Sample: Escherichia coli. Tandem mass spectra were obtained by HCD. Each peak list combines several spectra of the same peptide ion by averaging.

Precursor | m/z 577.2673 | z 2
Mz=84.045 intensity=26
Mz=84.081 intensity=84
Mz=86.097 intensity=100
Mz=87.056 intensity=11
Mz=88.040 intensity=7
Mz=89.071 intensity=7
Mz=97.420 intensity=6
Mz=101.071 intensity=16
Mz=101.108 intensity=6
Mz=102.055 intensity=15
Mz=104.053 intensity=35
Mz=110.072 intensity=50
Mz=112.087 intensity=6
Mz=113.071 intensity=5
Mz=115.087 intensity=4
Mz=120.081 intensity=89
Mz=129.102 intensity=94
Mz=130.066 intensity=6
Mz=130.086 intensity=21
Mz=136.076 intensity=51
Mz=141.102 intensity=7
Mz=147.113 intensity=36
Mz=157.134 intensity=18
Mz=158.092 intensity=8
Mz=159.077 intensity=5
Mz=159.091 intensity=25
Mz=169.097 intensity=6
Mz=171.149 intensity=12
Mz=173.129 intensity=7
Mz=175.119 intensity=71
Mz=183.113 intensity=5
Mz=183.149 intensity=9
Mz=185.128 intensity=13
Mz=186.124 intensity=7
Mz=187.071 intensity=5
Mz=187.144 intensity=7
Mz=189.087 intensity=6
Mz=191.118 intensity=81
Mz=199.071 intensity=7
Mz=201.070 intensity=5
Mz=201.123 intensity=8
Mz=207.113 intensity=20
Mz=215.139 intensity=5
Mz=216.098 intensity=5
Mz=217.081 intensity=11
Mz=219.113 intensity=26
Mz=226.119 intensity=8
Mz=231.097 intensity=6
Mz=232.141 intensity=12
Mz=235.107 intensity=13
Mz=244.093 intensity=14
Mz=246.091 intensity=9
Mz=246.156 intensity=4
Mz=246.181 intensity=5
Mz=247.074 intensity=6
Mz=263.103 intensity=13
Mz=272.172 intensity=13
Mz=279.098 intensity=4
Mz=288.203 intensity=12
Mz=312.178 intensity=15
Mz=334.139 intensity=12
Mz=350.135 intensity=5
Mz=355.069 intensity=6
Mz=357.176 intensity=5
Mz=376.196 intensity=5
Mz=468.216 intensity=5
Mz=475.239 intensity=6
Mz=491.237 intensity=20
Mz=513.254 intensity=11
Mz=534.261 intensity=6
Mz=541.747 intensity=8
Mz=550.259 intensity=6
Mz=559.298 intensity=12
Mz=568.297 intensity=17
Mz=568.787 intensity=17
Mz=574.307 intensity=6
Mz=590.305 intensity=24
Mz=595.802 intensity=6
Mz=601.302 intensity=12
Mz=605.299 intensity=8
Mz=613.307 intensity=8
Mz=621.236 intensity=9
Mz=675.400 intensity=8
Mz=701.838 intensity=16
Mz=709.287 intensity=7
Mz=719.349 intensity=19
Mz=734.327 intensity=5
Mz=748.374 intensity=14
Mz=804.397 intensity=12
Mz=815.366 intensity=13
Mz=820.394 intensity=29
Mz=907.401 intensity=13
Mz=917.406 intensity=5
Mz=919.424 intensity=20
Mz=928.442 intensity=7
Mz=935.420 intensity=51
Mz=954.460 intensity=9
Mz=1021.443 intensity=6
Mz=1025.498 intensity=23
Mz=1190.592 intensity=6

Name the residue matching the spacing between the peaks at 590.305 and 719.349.
Here the gap is 129.044, a match for glutamate (E) with its residue mass of 129.043.

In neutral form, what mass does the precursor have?
It is 1152.520 Da, since (m/z − 1.00728) × 2 gives that value.

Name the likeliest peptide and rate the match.
AFDTEVY(ox)HR (0.99)

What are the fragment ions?
84.045 [imm. E-H2O]; 88.040 [imm. D]; 102.055 [imm. E]; 110.072 [imm. H]; 112.087 [imm. R-NH3]; 120.081 [imm. F]; 136.076 [imm. Y]; 158.092 [y1-NH3]; 175.119 [y1]; 191.118 [a2]; 219.113 [b2]; 312.178 [y2]; 334.139 [b3]; 468.216 [y7^2+]; 491.237 [y3]; 541.747 [y8^2+]; 590.305 [y4]; 719.349 [y5]; 820.394 [y6]; 917.406 [y7-H2O]; 935.420 [y7]